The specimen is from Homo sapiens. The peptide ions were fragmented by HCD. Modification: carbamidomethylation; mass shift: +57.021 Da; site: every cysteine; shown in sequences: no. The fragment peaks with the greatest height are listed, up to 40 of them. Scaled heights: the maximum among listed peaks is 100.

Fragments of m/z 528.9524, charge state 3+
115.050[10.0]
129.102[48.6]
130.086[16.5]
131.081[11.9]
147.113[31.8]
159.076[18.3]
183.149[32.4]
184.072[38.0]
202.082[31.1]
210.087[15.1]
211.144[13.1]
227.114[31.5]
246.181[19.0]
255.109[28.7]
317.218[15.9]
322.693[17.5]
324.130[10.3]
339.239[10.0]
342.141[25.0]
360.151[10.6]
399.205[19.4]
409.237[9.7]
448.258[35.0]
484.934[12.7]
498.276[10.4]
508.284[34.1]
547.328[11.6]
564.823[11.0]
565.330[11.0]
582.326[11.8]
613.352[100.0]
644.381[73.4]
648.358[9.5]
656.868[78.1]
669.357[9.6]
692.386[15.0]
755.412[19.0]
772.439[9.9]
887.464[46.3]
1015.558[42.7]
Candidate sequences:
  GGSASPIKDQPVMAVK, 99%
PTMs: none
Molecular formula: C68H117N19O22S
Intensity explained: 91%
Residues the ladder does not order: none
Annotated peaks: 147.113: y1+, 246.181: y2+, 317.218: y3+, 448.258: y4+, 547.328: y5+, 644.381: y6+, 322.693: y6++, 772.439: y7+, 887.464: y8+, 1015.558: y9+, 508.284: y9++, 564.823: y10++, 613.352: y11++, 656.868: y12++, 692.386: y13++, 115.050: b2+, 202.082: b3+, 360.151: b5+, 129.102: y1-H2O+, 130.086: y1-NH3+, 755.412: y7-NH3+, 648.358: y12-NH3++, 184.072: b3-H2O+, 255.109: b4-H2O+, 342.141: b5-H2O+, 131.081: internal SA-CO, 159.076: internal SA, 183.149: internal PI-CO, 211.144: internal PI, 339.239: internal PIK, 399.205: internal PVMA, 498.276: internal PVMAV, 582.326: internal PIKDQ, 565.330: y10++ 13C